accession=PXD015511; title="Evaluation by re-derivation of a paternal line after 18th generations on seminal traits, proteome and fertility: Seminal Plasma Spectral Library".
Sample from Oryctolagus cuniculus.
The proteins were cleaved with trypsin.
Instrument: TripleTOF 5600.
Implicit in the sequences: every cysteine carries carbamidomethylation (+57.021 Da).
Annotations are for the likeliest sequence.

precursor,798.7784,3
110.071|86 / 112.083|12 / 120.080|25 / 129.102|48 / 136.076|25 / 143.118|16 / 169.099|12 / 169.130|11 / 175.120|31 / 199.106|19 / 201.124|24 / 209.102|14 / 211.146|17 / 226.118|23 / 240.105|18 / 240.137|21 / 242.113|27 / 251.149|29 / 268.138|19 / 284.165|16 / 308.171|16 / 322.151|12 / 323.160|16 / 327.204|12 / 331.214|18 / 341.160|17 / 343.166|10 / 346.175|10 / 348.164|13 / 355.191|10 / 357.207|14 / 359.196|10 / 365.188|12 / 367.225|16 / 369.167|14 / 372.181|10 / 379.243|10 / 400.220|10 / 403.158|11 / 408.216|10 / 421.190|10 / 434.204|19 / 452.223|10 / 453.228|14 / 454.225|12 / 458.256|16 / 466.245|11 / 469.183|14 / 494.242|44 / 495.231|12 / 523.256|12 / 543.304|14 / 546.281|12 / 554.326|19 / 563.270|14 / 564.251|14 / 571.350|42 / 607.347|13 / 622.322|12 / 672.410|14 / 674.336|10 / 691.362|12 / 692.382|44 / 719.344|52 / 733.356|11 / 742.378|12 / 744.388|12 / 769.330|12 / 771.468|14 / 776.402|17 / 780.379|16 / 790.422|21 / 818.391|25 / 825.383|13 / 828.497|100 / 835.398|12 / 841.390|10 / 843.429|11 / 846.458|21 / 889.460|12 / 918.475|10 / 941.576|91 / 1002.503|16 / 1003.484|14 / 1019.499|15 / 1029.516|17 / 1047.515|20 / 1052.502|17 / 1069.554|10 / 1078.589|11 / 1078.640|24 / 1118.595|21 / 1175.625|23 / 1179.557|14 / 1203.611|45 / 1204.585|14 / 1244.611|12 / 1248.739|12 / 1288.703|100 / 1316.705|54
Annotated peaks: y1 +R at 175.120 | y5 at 571.350 | y6 +T at 672.410 | y7 +V at 771.468 | y8 +G at 828.497 | y9 +L at 941.576 | y10 +H at 1078.640 | y12 +GL at 1248.739 | b2 +(pyro)-QR at 268.138 | b3 +P at 365.188 | b4 +E at 494.242 | b6 +PQ at 719.344 | b8 +VA at 889.460 | b10 +GT at 1047.515 | b12 +VG at 1203.611 | b13 +L at 1316.705 | y5-17 at 554.326 | b3-17 at 348.164 | b10-18 at 1029.516 | a13 at 1288.703 | internal GLH at 308.171 | internal PEPQVA at 622.322 | imm(H) at 110.071
Interpretation: (pyro)-QRPEPQVAGTVGLHLGVTPSVIR - 99%
PTMs: cyclisation to pyroglutamate on the N-terminus; Error: -1.9 ppm; Cleavages seen: 15 of 22; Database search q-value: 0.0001; Protein match: Tripeptidyl-peptidase 1 (TPP1, G1SRB7); Position in protein: 184-206; Taxon: Oryctolagus cuniculus; Observed mass: 2393.313 Da; Residues the ladder does not order: Q1-R2, P5-Q6, V7-A8, G9-T10, P19-I22